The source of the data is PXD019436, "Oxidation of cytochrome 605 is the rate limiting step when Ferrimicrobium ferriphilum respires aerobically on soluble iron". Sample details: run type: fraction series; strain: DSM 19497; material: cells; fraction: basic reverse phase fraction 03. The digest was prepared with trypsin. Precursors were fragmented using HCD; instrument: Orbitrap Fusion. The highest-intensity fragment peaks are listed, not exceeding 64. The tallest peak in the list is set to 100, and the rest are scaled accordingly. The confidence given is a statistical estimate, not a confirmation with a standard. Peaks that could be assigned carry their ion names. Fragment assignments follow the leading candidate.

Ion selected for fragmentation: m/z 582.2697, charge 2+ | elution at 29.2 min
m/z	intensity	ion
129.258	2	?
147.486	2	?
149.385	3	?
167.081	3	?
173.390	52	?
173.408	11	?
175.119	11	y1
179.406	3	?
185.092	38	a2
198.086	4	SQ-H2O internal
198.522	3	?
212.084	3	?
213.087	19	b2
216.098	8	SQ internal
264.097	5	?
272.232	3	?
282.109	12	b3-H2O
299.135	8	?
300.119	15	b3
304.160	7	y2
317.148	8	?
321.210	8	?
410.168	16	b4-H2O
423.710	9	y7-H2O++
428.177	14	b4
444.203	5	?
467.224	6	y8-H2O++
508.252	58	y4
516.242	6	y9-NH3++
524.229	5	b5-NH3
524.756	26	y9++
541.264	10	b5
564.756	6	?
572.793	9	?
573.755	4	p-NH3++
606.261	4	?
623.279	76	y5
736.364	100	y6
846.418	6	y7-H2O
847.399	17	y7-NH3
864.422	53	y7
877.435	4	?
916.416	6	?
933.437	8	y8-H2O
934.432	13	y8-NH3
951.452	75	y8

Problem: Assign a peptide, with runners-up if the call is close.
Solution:
1) DPSQLDGFER - 99%